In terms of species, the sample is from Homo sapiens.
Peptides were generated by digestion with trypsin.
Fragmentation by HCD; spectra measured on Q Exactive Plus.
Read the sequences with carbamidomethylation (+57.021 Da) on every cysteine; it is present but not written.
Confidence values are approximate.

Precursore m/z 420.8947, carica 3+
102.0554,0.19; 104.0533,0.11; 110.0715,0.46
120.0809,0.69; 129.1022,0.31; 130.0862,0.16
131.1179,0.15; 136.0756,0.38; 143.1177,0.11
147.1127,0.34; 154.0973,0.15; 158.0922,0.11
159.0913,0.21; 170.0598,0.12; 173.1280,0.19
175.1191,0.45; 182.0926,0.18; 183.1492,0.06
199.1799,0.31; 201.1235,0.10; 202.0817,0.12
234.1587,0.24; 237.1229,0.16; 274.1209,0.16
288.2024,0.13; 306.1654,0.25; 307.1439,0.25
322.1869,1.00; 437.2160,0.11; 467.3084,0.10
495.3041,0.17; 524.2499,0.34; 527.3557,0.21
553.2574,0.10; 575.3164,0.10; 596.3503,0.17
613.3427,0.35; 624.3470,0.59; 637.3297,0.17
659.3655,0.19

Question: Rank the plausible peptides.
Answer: AGRPLELSDFR, high, 99%

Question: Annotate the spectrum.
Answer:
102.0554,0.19 imm(E); 104.0533,0.11 unassigned; 110.0715,0.46 unassigned
120.0809,0.69 imm(F); 129.1022,0.31 unassigned; 130.0862,0.16 unassigned
131.1179,0.15 unassigned; 136.0756,0.38 unassigned; 143.1177,0.11 unassigned
147.1127,0.34 unassigned; 154.0973,0.15 unassigned; 158.0922,0.11 y1-17
159.0913,0.21 unassigned; 170.0598,0.12 unassigned; 173.1280,0.19 unassigned
175.1191,0.45 y1; 182.0926,0.18 unassigned; 183.1492,0.06 unassigned
199.1799,0.31 unassigned; 201.1235,0.10 unassigned; 202.0817,0.12 unassigned
234.1587,0.24 unassigned; 237.1229,0.16 unassigned; 274.1209,0.16 unassigned
288.2024,0.13 unassigned; 306.1654,0.25 unassigned; 307.1439,0.25 unassigned
322.1869,1.00 y2; 437.2160,0.11 y3; 467.3084,0.10 a5
495.3041,0.17 b5; 524.2499,0.34 y4; 527.3557,0.21 unassigned
553.2574,0.10 unassigned; 575.3164,0.10 unassigned; 596.3503,0.17 a6
613.3427,0.35 unassigned; 624.3470,0.59 b6; 637.3297,0.17 y5
659.3655,0.19 unassigned

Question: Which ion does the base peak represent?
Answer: The ion observed at m/z 322.1869 is y2. It represents the last 2 residues (FR), charge 1+.